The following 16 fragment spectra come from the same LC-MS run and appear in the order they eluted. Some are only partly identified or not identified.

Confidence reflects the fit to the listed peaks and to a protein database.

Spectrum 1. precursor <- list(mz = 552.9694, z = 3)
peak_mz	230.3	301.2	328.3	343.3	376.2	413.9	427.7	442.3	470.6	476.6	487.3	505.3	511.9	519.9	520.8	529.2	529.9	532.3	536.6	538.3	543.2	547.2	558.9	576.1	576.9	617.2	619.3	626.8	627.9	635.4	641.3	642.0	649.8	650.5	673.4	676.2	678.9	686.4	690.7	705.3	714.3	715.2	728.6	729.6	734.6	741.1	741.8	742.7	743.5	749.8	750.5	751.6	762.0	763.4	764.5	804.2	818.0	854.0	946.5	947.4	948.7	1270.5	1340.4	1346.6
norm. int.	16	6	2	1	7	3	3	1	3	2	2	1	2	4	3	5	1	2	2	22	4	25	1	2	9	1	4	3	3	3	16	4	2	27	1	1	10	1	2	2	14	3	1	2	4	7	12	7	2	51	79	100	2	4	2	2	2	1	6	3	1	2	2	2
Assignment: unidentified

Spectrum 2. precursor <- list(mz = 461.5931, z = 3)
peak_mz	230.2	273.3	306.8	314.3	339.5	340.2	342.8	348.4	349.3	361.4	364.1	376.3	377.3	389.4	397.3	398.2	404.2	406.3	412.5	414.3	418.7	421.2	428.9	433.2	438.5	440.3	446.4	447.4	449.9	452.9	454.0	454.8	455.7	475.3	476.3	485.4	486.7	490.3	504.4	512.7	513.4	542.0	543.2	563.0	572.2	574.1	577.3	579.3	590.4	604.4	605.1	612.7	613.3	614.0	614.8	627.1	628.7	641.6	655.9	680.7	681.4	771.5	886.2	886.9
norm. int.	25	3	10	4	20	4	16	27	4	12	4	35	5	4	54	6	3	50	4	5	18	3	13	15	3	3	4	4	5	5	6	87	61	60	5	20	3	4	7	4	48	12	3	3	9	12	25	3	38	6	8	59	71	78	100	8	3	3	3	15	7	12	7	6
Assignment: [TMT6plex]-AIAGNDDVK[TMT6plex] + a sodium ion in place of a proton (+21.982 Da) (site open) - 90%
Explained peaks: 376.3 (y1), 475.3 (y2), 306.8 (y3^2+), 421.2 (y5^2+), 449.9 (y6^2+), 542.0 (y8^2+), 414.3 (b2), 771.5 (b6), 454.8 (b7^2+), 485.4 (b3 or y7^2+), 476.3 (y2 13C)

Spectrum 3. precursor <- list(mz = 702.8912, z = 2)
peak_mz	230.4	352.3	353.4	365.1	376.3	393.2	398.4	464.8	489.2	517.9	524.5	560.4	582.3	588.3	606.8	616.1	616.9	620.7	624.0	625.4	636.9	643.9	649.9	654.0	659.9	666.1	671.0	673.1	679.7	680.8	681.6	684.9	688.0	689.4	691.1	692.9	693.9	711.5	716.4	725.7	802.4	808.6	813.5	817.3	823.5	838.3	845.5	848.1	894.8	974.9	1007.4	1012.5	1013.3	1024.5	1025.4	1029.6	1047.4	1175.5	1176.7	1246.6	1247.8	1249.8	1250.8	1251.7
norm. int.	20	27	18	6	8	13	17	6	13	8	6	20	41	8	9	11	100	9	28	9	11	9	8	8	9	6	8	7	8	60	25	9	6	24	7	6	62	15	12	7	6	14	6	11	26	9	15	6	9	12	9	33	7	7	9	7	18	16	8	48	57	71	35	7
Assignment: [TMT6plex]-YATEEALK[TMT6plex] + a sodium ion in place of a proton (+21.982 Da) (site open) - 40%
Explained peaks: 376.3 (y1), 489.2 (y2), 560.4 (y3), 711.5 (y4), 1012.5 (y7), 393.2 (b1), 845.5 (b5), 1029.6 (b7), 823.5 (y5-17), 365.1 (a1), 817.3 (a5), 693.9 (p-18^2+), 1013.3 (y7 13C)

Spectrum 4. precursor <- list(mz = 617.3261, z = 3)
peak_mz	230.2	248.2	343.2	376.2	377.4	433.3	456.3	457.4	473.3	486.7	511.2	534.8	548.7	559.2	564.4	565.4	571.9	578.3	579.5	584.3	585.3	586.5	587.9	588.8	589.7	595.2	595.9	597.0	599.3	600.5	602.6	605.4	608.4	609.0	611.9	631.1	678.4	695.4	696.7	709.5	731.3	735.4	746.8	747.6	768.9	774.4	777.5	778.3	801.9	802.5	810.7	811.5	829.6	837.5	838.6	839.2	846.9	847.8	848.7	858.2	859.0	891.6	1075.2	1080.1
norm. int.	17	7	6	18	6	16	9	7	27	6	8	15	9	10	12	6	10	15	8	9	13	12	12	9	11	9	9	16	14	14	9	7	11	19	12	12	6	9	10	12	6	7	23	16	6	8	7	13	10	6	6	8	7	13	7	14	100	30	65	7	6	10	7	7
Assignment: [TMT6plex]-QHLFYGQYEGK[TMT6plex], carrying a sodium ion in place of a proton (+21.982 Da) at an undetermined site - 40%
Explained peaks: 376.2 (y1), 433.3 (y2), 584.3 (y3), 548.7 (y7^2+), 678.4 (y9^2+), 746.8 (y10^2+), 248.2 (b2^2+), 608.4 (b3), 709.5 (b9^2+), 377.4 (y1 13C)

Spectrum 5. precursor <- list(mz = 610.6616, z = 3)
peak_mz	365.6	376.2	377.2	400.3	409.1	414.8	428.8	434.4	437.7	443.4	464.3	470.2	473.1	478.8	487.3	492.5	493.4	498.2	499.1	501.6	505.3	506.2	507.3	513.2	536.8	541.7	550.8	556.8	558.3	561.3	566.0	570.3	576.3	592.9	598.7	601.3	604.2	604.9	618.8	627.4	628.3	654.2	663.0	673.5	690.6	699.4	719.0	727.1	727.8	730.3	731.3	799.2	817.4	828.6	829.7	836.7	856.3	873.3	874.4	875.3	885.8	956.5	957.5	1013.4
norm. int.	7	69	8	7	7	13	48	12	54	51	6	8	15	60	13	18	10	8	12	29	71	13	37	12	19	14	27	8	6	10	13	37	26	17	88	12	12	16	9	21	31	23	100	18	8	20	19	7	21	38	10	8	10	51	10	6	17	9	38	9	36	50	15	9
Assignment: [TMT6plex]-IGLDAEGAGSGN[Ammonia-loss]AEK[TMT6plex] - 75%
Explained peaks: 376.2 (y1), 505.3 (y2), 576.3 (y3), 730.3 (y5), 365.6 (y5^2+), 817.4 (y6), 409.1 (y6^2+), 874.4 (y7), 437.7 (y7^2+), 400.3 (b2), 628.3 (b4), 699.4 (b5), 443.4 (b7^2+), 956.5 (b8), 478.8 (b8^2+), 507.3 (b9^2+), 550.8 (b10^2+), 727.8 (b14^2+), 487.3 (y2-18), 558.3 (y3-18), 464.3 (y8-18^2+), 434.4 (b7-18^2+), 498.2 (b9-18^2+), 541.7 (b10-18^2+), 570.3 (b11-18^2+), 618.8 (b12-18^2+), 719.0 (b14-18^2+), 604.9 (p-18^3+), 377.2 (y1 13C), 506.2 (y2 13C), 731.3 (y5 13C), 875.3 (y7 13C), 957.5 (b8 13C)

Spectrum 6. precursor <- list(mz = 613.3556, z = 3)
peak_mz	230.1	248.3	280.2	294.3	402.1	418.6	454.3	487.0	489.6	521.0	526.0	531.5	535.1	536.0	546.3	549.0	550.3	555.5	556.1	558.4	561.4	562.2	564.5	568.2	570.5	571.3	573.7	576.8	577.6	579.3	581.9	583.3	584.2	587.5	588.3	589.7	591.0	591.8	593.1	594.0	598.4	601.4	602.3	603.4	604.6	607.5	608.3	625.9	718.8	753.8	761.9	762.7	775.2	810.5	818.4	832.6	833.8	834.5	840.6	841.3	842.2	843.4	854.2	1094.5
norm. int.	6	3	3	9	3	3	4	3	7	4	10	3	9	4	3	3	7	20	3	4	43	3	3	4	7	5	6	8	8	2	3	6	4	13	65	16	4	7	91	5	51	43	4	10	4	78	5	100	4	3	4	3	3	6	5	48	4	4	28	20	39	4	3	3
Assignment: [TMT6plex]-K[TMT6plex]PASGTLDVSLNR, carrying a sodium ion in place of a proton (+21.982 Da) at an undetermined site - 90%
Taxon: Mus musculus
Explained peaks: 588.3 (y5), 577.6 (y11^2+), 587.5 (b1), 294.3 (b1^2+), 625.9 (b8^2+), 832.6 (b12^2+), 607.5 (p-18^3+)

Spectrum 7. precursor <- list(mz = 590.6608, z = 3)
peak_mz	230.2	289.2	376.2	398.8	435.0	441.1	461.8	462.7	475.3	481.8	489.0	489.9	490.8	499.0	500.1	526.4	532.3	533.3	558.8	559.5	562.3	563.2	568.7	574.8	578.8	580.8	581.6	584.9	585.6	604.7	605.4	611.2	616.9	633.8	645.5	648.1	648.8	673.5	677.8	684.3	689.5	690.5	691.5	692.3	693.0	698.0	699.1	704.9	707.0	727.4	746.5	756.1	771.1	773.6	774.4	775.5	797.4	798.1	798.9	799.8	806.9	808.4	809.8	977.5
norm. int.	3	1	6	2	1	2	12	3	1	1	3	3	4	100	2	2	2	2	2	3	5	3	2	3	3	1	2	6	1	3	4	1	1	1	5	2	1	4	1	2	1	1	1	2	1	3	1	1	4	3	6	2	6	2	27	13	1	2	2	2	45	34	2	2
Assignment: unidentified

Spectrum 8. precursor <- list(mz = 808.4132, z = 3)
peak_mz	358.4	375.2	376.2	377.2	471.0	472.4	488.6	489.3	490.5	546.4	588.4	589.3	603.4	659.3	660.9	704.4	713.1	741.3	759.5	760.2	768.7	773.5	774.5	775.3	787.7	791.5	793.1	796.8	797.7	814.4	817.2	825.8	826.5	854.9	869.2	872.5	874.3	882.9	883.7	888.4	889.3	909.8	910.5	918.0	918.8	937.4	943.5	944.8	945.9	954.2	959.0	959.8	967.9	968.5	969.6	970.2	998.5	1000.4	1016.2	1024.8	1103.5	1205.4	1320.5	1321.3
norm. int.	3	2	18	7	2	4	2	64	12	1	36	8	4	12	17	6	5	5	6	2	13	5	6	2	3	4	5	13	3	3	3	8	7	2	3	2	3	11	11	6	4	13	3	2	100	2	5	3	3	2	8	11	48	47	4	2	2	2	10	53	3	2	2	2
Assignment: [TMT6plex]-HSFNVEFDDSQDNAVLK[TMT6plex] - 99%
Precursor mass error: +0.3 ppm | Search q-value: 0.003
Explained peaks: 376.2 (y1), 489.3 (y2), 588.4 (y3), 659.3 (y4), 773.5 (y5), 888.4 (y6), 1103.5 (y8), 814.4 (b5), 943.5 (b6), 1205.4 (b8), 603.4 (b8^2+), 1320.5 (b9), 660.9 (b9^2+), 704.4 (b10^2+), 768.7 (b11^2+), 825.8 (b12^2+), 882.9 (b13^2+), 918.8 (b14^2+), 967.9 (b15^2+), 1024.8 (b16^2+), 796.8 (y12-17^2+ or y12-18^2+), 909.8 (b14-17^2+ or b14-18^2+), 1016.2 (y7 or b16-17^2+), 490.5 (y2 13C), 589.3 (y3 13C), 889.3 (y6 13C), 1321.3 (b9 13C)

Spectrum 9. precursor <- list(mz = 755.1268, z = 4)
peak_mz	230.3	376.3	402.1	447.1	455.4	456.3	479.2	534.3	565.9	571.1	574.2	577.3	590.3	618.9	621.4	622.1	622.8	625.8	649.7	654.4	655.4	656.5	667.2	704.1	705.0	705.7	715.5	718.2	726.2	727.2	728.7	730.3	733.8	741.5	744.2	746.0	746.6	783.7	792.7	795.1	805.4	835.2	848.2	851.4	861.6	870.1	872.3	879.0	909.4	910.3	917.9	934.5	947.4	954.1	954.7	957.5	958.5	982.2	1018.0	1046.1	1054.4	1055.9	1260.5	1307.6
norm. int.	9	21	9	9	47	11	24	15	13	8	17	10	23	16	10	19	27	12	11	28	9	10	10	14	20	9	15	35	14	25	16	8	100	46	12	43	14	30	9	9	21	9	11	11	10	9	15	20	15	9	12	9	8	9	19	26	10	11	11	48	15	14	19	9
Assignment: [TMT6plex]-TIDC[Carbamidomethyl]DVITLM[Oxidation]GTPSGTAEPYDGTK[TMT6plex] via the M+1 peak - 90%
Explained peaks: 376.3 (y1), 534.3 (y3), 909.4 (y6), 455.4 (y6^2+), 726.2 (y12^2+), 805.4 (y14^2+), 879.0 (y15^2+), 1260.5 (b9), 783.7 (b12^2+), 954.7 (b16^2+), 1054.4 (b18^2+), 910.3 (y6 13C)

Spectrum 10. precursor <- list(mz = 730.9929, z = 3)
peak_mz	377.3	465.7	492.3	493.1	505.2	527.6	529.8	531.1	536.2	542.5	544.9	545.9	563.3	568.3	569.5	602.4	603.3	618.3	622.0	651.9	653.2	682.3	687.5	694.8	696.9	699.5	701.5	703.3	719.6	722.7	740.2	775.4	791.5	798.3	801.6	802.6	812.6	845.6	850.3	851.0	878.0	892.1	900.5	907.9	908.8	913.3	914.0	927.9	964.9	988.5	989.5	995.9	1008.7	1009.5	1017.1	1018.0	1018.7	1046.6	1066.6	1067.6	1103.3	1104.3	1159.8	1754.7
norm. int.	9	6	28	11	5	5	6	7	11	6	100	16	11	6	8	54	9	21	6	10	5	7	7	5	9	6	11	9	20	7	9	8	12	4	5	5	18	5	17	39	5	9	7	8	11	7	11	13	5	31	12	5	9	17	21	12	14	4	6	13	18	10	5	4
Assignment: [TMT6plex]-FDYAFDDSAPNEMVYR, carrying a sodium ion in place of a proton (+21.982 Da) at an undetermined site - 90%
Explained peaks: 568.3 (y4), 1066.6 (y9), 602.4 (y10^2+), 850.3 (y14^2+), 907.9 (y15^2+), 377.3 (b1), 492.3 (b2), 988.5 (b6), 563.3 (b7^2+), 812.6 (b12^2+), 1754.7 (b13), 878.0 (b13^2+), 493.1 (b2 13C), 989.5 (b6 13C)

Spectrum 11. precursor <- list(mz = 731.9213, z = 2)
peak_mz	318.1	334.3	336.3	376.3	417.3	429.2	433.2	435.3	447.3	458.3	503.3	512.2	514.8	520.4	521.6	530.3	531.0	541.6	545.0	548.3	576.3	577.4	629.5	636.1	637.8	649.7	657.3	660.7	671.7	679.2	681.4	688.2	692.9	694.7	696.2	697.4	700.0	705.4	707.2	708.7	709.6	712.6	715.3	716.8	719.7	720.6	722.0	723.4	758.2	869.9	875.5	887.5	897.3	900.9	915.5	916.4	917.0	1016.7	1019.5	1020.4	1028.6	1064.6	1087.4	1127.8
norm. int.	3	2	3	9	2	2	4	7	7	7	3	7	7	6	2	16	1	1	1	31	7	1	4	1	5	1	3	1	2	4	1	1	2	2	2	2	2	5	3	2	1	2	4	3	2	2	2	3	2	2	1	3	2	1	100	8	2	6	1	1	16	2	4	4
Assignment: TSFVLPLEEAK[TMT6plex] - 99%
Precursor mass error: -0.1 ppm | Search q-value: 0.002
Explained peaks: 376.3 (y1), 447.3 (y2), 576.3 (y3), 705.4 (y4), 915.5 (y6), 458.3 (y6^2+), 1028.6 (y7), 514.8 (y7^2+), 1127.8 (y8), 435.3 (b4), 548.3 (b5), 887.5 (b8), 1087.4 (b10), 429.2 (y2-18), 318.1 (b3-18), 417.3 (b4-18), 530.3 (b5-18), 520.4 (a5), 577.4 (y3 13C), 916.4 (y6 13C)

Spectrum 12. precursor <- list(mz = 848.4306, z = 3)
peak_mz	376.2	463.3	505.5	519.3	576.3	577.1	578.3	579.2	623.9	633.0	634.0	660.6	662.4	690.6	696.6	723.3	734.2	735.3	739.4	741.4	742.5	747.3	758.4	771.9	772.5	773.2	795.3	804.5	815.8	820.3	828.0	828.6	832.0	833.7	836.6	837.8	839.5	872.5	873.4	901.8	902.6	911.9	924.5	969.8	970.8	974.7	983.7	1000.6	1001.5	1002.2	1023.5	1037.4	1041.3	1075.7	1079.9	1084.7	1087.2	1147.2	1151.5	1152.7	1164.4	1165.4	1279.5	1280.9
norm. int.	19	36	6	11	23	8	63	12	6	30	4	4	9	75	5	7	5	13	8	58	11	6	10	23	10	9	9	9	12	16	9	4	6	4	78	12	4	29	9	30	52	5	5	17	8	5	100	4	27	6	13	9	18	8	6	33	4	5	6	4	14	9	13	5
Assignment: [TMT6plex]-LTHDVELNLDYEMYN[Deamidated]SK[TMT6plex] - 99%
Precursor mass error: +1.3 ppm | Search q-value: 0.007 | Taxon: Mus musculus
Explained peaks: 376.2 (y1), 463.3 (y2), 578.3 (y3), 741.4 (y4), 872.5 (y5), 1001.5 (y6), 1164.4 (y7), 1279.5 (y8), 795.3 (b5), 1037.4 (b7), 519.3 (b7^2+), 1151.5 (b8), 576.3 (b8^2+), 633.0 (b9^2+), 690.6 (b10^2+), 771.9 (b11^2+), 836.6 (b12^2+), 901.8 (b13^2+), 983.7 (b14^2+), 1084.7 (b16^2+), 723.3 (y4-18), 623.9 (b9-18^2+), 1075.7 (b16-18^2+), 1041.3 (b15^2+ or y15-18^2+), 579.2 (y3 13C), 742.5 (y4 13C), 873.4 (y5 13C), 1165.4 (y7 13C)

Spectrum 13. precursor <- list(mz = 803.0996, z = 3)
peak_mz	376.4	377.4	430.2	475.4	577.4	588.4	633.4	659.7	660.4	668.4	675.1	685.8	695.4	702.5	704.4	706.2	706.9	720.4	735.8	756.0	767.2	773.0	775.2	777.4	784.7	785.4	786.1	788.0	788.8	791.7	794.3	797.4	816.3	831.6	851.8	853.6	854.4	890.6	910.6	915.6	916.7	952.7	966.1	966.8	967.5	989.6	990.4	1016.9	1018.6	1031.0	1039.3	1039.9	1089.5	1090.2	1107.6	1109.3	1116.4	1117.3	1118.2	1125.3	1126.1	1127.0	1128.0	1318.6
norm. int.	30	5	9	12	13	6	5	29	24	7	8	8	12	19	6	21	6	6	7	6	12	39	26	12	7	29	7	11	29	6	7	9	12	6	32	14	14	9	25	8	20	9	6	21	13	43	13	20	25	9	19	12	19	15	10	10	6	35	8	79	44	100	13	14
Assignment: not identified

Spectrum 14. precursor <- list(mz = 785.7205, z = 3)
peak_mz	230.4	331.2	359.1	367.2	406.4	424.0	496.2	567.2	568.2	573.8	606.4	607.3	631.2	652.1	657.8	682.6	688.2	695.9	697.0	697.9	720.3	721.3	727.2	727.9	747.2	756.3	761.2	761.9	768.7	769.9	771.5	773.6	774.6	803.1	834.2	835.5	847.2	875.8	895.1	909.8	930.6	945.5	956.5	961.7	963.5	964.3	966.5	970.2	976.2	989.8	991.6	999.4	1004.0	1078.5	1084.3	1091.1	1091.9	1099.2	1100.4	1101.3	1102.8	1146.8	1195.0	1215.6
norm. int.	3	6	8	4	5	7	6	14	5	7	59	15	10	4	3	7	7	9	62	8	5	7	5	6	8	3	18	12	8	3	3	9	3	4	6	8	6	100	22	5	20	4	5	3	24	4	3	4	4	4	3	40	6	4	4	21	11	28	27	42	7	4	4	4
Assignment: no confident match

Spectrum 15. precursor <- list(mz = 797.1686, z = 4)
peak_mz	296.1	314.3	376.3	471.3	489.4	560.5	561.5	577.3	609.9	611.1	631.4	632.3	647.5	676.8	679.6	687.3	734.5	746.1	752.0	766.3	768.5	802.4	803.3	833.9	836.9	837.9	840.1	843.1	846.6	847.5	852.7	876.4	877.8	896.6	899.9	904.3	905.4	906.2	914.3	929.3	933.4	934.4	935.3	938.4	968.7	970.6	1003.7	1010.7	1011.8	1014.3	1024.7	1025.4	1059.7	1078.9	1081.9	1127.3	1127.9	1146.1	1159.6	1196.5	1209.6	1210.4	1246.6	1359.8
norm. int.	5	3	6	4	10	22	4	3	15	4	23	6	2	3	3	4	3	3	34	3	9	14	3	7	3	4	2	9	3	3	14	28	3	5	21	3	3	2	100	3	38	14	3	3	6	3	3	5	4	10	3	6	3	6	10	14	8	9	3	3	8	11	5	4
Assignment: [TMT6plex]-AVASEDMPESLPEAEQLLQQHAAIK[TMT6plex] plus a sodium ion in place of a proton (+21.982 Da), site not determined - 90%
Taxon: Mus musculus
Explained peaks: 376.3 (y1), 489.4 (y2), 560.5 (y3), 631.4 (y4), 768.5 (y5), 896.6 (y6), 1024.7 (y7), 914.3 (y14^2+), 609.9 (y14^3+), 970.6 (y15^2+), 1014.3 (y16^2+), 1127.3 (y18^2+), 752.0 (y18^3+), 687.3 (b5), 802.4 (b6), 933.4 (b7), 1159.6 (b9), 1246.6 (b10), 1359.8 (b11), 840.1 (b14^2+), 1081.9 (b18^2+), 1209.6 (b20^2+), 561.5 (y3 13C), 632.3 (y4 13C), 803.3 (b6 13C), 934.4 (b7 13C)

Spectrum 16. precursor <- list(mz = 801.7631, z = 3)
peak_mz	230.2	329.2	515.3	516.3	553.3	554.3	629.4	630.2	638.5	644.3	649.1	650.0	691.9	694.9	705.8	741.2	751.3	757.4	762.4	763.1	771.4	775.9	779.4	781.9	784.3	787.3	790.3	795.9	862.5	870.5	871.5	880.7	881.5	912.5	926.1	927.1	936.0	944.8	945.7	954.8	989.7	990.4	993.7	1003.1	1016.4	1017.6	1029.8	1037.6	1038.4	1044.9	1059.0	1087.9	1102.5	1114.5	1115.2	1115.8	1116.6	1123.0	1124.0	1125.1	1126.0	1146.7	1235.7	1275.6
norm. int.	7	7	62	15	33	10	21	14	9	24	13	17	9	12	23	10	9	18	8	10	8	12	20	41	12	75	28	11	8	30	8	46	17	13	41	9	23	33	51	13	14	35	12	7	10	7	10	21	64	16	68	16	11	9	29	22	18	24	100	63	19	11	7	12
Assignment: [TMT6plex]-VADELLFEELLTPEGAHIR with a sodium ion in place of a proton (+21.982 Da) (unlocalised) - 90%
Taxon: Mus musculus
Explained peaks: 553.3 (y5), 779.4 (y7), 629.4 (y11^2+), 880.7 (y15^2+), 944.8 (y16^2+), 1038.4 (y18^2+), 329.2 (b1), 515.3 (b3), 644.3 (b4), 757.4 (b5), 870.5 (b6), 1146.7 (b8), 705.8 (b10^2+), 926.1 (b14^2+), 954.8 (b15^2+), 990.4 (b16^2+), 1059.0 (b17^2+), 1115.2 (b18^2+), 862.5 (y8-18), 936.0 (y16-18^2+), 762.4 (b11^2+ or y7-17), 993.7 (y9 or y17-18^2+), 795.9 (p-18^3+), 516.3 (b3 13C), 554.3 (y5 13C), 871.5 (b6 13C)

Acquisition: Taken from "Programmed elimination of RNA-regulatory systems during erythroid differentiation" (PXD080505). Species in the dataset: Homo sapiens and Mus musculus. The sample: material: sorted blood reticulocytes; method: TMT multiplexed, SPS-MS3 with FAIMS; fraction: BPRP fraction 12. Protease for the digest: trypsin. The data were collected using CID fragmentation. Fragments were measured at unit resolution, so match them within 0.5 m/z.